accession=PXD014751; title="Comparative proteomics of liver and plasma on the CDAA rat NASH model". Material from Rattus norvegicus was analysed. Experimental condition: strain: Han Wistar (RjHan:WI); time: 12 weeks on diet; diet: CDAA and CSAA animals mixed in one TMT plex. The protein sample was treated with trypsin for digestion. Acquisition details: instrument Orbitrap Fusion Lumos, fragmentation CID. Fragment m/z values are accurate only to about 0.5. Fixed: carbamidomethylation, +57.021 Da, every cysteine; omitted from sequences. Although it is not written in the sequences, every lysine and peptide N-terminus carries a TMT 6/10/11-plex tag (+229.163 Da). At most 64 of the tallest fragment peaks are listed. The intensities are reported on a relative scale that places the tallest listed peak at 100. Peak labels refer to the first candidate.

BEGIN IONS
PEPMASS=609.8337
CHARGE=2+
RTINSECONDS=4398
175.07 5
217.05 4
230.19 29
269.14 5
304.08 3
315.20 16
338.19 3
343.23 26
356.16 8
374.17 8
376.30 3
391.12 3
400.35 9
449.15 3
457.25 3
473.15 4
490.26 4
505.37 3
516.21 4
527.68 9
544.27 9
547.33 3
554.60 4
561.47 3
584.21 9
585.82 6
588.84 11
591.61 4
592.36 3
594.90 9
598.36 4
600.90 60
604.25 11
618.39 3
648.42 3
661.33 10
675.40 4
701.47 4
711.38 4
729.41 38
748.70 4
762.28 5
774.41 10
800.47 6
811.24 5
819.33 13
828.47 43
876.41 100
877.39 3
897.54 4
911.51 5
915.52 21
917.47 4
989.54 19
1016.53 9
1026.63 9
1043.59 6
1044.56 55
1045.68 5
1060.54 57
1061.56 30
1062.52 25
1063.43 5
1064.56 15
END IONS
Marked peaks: y(1) = 175.07; y(2) = 304.08; y(3) = 391.12; y(4) = 490.26; y(5) = 618.39; y(6) = 675.40; y(6) 2+ = 338.19; y(7) = 762.28; y(8) = 819.33; y(9) = 876.41; b(1) = 343.23; b(2) = 400.35; b(3) = 457.25; b(4) = 544.27; b(6) = 729.41; b(7) = 828.47; b(8) = 915.52; b(9) = 1044.56; y(3)-NH3 = 374.17; y(4)-NH3 = 473.15; b(6)-H2O = 711.38; b(8)-H2O = 897.54; b(9)-H2O = 1026.63; a(1) = 315.20; a(7) = 800.47; a(9) = 1016.53; p-H2O 2+ = 600.90; y(9) 13C = 877.39; b(9) 13C = 1045.68
Best match: IGGSGQVSER
Estimated probability: 0.99
Theoretical neutral mass: 1217.6567 Da; Mass error: -3.2 ppm; Intensity explained: 58%; Bonds covered: 9 of 9; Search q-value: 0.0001; Peptide ends: one end was not made by the enzyme; Order taken from the database: none